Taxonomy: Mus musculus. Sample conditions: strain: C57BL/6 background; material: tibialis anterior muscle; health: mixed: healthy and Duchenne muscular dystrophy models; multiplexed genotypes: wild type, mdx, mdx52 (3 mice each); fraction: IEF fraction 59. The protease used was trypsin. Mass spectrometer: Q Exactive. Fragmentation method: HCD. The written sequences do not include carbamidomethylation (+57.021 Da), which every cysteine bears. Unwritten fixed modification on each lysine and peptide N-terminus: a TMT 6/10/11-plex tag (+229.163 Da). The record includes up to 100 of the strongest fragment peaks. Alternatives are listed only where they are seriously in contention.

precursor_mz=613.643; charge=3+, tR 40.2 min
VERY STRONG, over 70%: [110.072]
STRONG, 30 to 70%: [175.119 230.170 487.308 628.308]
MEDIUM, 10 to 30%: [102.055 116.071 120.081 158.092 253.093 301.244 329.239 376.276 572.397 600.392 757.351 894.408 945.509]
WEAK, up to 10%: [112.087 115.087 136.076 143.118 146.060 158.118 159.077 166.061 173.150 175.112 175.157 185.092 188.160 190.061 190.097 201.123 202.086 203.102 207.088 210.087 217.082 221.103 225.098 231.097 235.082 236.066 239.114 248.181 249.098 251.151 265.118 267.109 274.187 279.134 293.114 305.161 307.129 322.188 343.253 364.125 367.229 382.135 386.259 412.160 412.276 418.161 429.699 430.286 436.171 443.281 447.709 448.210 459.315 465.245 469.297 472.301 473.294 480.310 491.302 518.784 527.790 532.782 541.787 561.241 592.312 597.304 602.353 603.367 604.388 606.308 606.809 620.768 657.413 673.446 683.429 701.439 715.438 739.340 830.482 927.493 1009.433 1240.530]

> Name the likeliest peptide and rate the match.
1. VTGLTEDHEYE(+14.02)FR - 90%

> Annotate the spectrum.
102.055 = imm(E), 110.072 = imm(H), 112.087 = imm(R-NH3), 120.081 = imm(F), 136.076 = imm(Y), 158.092 = y1-NH3, 159.077 = int. TG, 175.119 = y1, 203.102 = int. TE-CO, 225.098 = int. DH-CO, 230.170 = tag ion, 231.097 = int. TE, 239.114 = int. HE-CO, 249.098 = int. HE-H2O, 253.093 = int. DH, 265.118 = int. EY-CO, 267.109 = int. HE, 279.134 = int. YE(+14.02)-CO, 293.114 = int. EY, 301.244 = a1, 305.161 = y2-NH3, 307.129 = int. YE(+14.02), 322.188 = y2, 329.239 = b1, 364.125 = int. EDH-H2O, 382.135 = int. EDH, 412.276 = b2-H2O, 418.161 = int. EYE(+14.02)-H2O, 430.286 = b2, 436.171 = int. EYE(+14.02), 447.709 = y6^2+, 448.210 = y6^2+ isotope, 459.315 = a3, 465.245 = y3, 469.297 = b3-H2O, 487.308 = b3, 532.782 = b8-H2O^2+, 541.787 = b8^2+, 572.397 = a4, 597.304 = b9-H2O^2+, 600.392 = b4, 606.308 = b9^2+, 606.809 = b9^2+ isotope, 628.308 = y4, 673.446 = a5, 683.429 = b5-H2O, 701.439 = b5, 739.340 = y5-H2O, 757.351 = y5, 830.482 = b6, 894.408 = y6, 927.493 = b7-H2O, 945.509 = b7, 1009.433 = y7

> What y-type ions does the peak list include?
y1, y2, y3, y4, y5, y6 and y7.